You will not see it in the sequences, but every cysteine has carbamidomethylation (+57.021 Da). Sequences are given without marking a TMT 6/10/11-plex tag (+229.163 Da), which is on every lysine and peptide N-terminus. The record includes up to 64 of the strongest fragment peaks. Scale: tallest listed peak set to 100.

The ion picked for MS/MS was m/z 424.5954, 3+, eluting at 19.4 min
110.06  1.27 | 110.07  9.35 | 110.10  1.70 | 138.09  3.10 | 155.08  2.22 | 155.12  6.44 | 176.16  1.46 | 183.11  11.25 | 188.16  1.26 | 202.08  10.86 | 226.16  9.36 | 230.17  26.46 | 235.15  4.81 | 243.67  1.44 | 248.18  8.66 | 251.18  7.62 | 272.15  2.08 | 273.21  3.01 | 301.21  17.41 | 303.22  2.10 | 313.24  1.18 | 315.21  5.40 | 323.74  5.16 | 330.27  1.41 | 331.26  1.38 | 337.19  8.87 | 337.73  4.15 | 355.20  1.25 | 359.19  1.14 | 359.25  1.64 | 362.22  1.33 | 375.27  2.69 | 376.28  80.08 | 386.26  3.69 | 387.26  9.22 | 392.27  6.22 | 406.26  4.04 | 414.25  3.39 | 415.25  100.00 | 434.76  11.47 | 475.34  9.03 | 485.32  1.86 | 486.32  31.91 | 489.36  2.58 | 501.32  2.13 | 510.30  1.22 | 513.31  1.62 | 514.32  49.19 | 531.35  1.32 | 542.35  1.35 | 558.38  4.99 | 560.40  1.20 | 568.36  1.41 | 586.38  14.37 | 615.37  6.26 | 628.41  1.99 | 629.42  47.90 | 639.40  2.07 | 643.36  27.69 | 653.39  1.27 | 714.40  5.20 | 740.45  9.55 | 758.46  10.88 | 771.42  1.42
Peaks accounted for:
internal AT[Dehydrated] 155.08
internal T[Dehydrated]V-28 155.12
internal T[Dehydrated]V 183.11
intact tag 230.17
a1 273.21
b1 301.21
y4^2 315.21
y1-17 359.25
y1 376.28
a2 387.26
b2 415.25
y2 475.34
a3 486.32
b3 514.32
y3 558.38
a4 615.37
y4 629.42
b4 643.36
b5 714.40
y5-18 740.45
y5 758.46
Assignment: ANVEAT[Dehydrated]VK (high)
Formula: C51[13C]8H100N12[15N]2O16
Calculated monoisotopic mass: 1270.7651 Da
Precursor error: -0.6 ppm
Intensity explained: 75%
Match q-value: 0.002
Precursor neutral mass: 1270.764 Da

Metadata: Sample from Chryseobacterium sp. P567. Recorded for this sample: strain: WX1; material: cells; time: 24 h; medium: doxycycline degradation medium. Digestion of the proteins employed trypsin. Tandem mass spectra were obtained on Orbitrap Exploris 480 by means of HCD fragmentation.